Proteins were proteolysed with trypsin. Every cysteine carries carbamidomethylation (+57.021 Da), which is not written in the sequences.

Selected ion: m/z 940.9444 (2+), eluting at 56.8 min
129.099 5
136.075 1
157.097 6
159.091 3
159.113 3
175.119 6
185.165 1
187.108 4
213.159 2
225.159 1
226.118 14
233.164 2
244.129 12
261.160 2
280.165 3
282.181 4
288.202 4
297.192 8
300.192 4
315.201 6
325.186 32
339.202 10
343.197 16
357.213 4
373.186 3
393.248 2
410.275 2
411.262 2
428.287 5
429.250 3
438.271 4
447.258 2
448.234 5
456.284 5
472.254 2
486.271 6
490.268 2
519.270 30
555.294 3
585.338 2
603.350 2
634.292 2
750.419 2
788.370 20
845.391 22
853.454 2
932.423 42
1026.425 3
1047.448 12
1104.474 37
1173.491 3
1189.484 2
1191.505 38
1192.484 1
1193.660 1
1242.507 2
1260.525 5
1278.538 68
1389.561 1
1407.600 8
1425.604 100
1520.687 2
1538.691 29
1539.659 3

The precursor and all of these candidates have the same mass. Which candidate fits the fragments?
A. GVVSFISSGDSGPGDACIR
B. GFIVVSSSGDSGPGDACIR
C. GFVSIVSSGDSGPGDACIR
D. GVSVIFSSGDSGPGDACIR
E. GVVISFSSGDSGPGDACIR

D, which is GVSVIFSSGDSGPGDACIR. Counting the matched b and y ions gives 17 for A, 13 for B, 13 for C, 19 for D and 16 for E.

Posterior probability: 99%
What each peak is:
157.097 → b2
159.113 → internal VS-CO
175.119 → y1
185.165 → internal VI-CO
187.108 → internal VS
213.159 → internal VI
226.118 → b3-H2O
233.164 → internal IF-CO
244.129 → b3
261.160 → internal IF
282.181 → internal SVI-H2O
288.202 → y2
300.192 → internal SVI
315.201 → a4
325.186 → b4-H2O
343.197 → b4
428.287 → a5
438.271 → b5-H2O
447.258 → internal SVIF
448.234 → y3
456.284 → b5
519.270 → y4
585.338 → b6-H2O
603.350 → b6
634.292 → y5
788.370 → y7
845.391 → y8
932.423 → y9
1047.448 → y10
1104.474 → y11
1173.491 → y12-H2O
1191.505 → y12
1260.525 → y13-H2O
1278.538 → y13
1407.600 → y14-H2O
1425.604 → y14
1520.687 → y15-H2O
1538.691 → y15